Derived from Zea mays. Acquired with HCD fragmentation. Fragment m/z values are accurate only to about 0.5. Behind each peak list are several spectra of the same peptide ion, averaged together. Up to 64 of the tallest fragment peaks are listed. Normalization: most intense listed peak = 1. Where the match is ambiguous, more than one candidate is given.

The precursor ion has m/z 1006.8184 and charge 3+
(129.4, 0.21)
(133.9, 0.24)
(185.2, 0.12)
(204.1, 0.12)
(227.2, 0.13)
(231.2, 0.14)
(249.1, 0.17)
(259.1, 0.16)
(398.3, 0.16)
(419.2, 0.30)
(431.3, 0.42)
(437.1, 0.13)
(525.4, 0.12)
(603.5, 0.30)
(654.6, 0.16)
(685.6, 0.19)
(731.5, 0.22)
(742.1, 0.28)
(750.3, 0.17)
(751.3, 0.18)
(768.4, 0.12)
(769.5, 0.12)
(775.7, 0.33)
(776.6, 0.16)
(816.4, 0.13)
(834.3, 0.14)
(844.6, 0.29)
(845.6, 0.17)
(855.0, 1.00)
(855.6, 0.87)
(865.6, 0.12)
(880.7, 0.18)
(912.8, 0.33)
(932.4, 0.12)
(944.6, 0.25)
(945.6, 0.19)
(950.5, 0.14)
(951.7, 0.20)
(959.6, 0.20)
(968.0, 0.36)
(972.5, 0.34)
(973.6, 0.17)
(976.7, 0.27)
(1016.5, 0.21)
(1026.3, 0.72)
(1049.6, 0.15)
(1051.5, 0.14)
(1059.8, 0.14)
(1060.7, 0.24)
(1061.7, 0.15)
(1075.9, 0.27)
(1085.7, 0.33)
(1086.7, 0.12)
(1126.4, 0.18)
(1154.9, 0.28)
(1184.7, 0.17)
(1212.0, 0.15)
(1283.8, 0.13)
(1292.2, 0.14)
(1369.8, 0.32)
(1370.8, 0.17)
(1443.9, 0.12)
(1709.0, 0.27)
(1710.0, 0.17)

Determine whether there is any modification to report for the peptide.
Yes, record carbamidomethylation on C3 and carbamidomethylation on C4.

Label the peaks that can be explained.
m/z 431.3: y3 +QRK
m/z 603.5: y5 +GD
m/z 731.5: y6 +Q
m/z 844.6: y7 +L
m/z 972.5: y8 +Q
m/z 1085.7: y9 +I
m/z 1184.7: y10 +V
m/z 1369.8: y12 +GQ
m/z 685.6: y12^2
m/z 742.1: y13^2 +L
m/z 1709.0: y15 +PE
m/z 855.0: y15^2
m/z 912.8: y16^2 +D
m/z 976.7: y17^2 +Q
m/z 1026.3: y18^2 +V
m/z 1075.9: y19^2 +V
m/z 1126.4: y20^2 +T
m/z 1154.9: y21^2 +G
m/z 1212.0: y22^2 +N
m/z 437.1: b3 +EFC[Carbamidomethyl]
m/z 768.4: b6 +C[Carbamidomethyl]NG
m/z 259.1: b2-H2O
m/z 419.2: b3-H2O
m/z 750.3: b6-H2O
m/z 950.5: b8-H2O
m/z 1049.6: b9-H2O
m/z 816.4: b14-H2O^2
m/z 249.1: a2
m/z 751.3: b6-NH3 or y20^3
m/z 845.6: y7 iso1
m/z 973.6: y8 iso1
m/z 1086.7: y9 iso1
m/z 1370.8: y12 iso1
m/z 1710.0: y15 iso1

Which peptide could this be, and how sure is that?
EFC[Carbamidomethyl]C[Carbamidomethyl]NGTVVQDPELGQVIQLQGDQRK (very high)